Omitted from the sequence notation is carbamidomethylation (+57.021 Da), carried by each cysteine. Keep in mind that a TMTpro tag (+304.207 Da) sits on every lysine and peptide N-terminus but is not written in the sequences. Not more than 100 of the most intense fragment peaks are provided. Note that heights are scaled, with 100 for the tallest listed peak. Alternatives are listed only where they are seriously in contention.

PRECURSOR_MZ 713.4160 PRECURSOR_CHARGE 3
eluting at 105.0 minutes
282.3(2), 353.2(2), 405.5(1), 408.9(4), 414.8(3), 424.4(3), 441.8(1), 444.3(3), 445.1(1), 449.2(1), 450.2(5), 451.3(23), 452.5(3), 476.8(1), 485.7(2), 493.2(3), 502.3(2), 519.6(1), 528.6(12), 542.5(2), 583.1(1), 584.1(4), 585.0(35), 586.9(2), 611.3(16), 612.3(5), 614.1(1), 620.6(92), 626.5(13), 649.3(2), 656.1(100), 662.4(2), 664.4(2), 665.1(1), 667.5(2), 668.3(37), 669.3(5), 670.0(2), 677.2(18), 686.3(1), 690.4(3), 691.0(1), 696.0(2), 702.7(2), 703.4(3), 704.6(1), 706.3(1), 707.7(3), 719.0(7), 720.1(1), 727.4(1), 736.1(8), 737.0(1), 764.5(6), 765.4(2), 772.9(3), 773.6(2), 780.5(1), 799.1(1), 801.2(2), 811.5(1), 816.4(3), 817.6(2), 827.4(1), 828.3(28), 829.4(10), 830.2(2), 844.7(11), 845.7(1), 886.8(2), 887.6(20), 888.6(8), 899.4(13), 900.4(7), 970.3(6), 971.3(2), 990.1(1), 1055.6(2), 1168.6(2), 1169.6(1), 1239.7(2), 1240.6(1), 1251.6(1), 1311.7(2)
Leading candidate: VSLVLAPALAACGCK
Match confidence: 99%
Alternatives: none
Modifications: only the fixed ones | Calculated mass: 2137.2248 Da | Backbone bonds with an ion: 9 of 14 | From protein: Thymidine phosphorylase (TYMP, P19971) | Neutral mass: 2137.226 Da
Matched peaks: 656.1 (b11^2), 620.6 (b10^2), 668.3 (y3), 585.0 (b9^2), 828.3 (y4), 451.3 (y1), 887.6 (b6), 611.3 (y2), 899.4 (y5), 626.5 (y9^2), 528.6 (b8^2), 844.7 (b14^2), 829.4 (y4+i), 888.6 (b6+i), 736.1 (b12^2), 900.4 (y5+i), 764.5 (b13^2), 970.3 (y6), 612.3 (y2+i), 669.3 (y3+i), 450.2 (y5^2), 414.8 (y4^2), 452.5 (y1+i), 703.4 (b4), 971.3 (y6+i), 542.5 (y7^2), 704.6 (b4+i)

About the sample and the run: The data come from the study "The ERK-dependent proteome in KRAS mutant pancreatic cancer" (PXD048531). The sample analysed here came from Homo sapiens. Urea lysis, reduction/alkylation, LysC/trypsin digestion, TMTpro 16-plex labelling, high-pH RP fractionation (24 proteome fractions; Fe-NTA then TiO2 phosphoenrichment), nanoLC C18 120 min on Orbitrap Fusion Lumos, SPS-MS3 for proteome, HCD MS2 for phosphoproteome. Recorded for this sample: material: cultured cells; health: pancreatic ductal adenocarcinoma (KRAS mutant); extract: total peptides (global proteome); multiplexed conditions: SCH772984 1 uM vs vehicle (DMSO), 1 h and 24 h; fraction: 15. For digestion, trypsin was used. Which instrument and fragmentation? Orbitrap Fusion Lumos and CID. Fragments were measured at unit resolution, so match them within 0.5 m/z.